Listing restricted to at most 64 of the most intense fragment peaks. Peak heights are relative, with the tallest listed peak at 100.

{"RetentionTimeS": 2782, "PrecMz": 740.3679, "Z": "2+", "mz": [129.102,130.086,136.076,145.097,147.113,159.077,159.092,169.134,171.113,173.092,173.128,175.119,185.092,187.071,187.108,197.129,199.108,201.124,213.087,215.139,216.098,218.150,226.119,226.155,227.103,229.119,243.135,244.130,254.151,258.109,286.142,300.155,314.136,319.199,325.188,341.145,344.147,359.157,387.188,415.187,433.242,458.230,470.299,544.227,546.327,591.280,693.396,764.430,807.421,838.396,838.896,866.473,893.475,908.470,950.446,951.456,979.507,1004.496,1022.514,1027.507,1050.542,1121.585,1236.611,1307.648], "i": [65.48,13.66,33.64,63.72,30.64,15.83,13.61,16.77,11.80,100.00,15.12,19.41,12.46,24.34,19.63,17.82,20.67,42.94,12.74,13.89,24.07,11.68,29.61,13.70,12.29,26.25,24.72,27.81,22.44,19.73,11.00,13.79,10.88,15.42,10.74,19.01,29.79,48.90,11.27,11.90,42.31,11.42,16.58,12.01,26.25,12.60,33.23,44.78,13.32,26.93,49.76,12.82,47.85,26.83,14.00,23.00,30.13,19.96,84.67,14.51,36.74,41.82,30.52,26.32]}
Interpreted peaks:
147.113	y1
218.150	y2
319.199	y3
433.242	y4
546.327	y5
693.396	y6
764.430	y7
893.475	y8
1022.514	y9
1121.585	y10
1236.611	y11
1307.648	y12
173.092	b2
244.130	b3
359.157	b4
458.230	b5
129.102	y1-H2O
130.086	y1-NH3
201.124	y2-NH3
1004.496	y9-H2O
226.119	b3-H2O
341.145	b4-H2O
145.097	a2
159.077	int. AN[Deamidated]-CO
187.071	int. AN[Deamidated]
216.098	int. NT
229.119	int. VE
258.109	int. AAN[Deamidated]
286.142	int. AN[Deamidated]V
344.147	int. N[Deamidated]VE
Best match: TAAN[Deamidated]VEEAFINTAK [almost certain, 99%]
Chemical formula: C64H102N16O24 | Monoisotopic mass: 1478.7253 Da | Precursor error: -2.7 ppm | Explained intensity: 62% | Bonds covered: 12 of 13

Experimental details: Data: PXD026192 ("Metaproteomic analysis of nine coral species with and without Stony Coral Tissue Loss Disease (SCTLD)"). Experimental condition: organism: Pseudodiploria clivosa; material: coral nubbin (tissue with skeleton). Protease for the digest: trypsin. Acquisition instrument: Orbitrap Fusion Lumos.